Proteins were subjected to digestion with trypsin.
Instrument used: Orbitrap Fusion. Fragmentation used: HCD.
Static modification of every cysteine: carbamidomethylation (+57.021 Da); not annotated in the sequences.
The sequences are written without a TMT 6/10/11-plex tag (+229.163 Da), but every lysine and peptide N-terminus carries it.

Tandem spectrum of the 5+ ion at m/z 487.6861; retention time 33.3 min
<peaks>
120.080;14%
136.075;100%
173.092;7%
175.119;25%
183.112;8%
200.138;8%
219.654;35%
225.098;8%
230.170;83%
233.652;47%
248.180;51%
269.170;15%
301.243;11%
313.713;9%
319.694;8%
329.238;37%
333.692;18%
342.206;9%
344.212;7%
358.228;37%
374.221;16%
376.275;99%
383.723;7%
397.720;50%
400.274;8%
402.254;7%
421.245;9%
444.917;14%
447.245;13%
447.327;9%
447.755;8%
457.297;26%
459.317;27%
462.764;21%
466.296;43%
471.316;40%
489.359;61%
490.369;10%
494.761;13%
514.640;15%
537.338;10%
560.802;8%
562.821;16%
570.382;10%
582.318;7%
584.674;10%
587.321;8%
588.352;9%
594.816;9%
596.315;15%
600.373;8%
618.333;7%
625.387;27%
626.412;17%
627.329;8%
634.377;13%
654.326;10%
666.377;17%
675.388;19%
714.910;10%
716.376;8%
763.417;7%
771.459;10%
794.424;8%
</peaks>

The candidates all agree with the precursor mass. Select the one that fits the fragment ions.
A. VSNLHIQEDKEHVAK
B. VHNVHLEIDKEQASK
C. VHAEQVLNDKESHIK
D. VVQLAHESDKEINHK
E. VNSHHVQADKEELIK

Candidate C.

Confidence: 0.99
Fragment annotation: y1 (376.275), y2 (489.359), y3 (626.412), y3++ (313.713), y6++ (600.373), y8++ (714.910), y9++ (771.459), y9+++ (514.640), b1 (329.238), b2 (466.296), b2++ (233.652), b3 (537.338), b3++ (269.170), b4 (666.377), b4++ (333.692), b5 (794.424), b5++ (397.720), b9++ (618.333), a1 (301.243), NDKE internal (716.376), whole tag (230.170)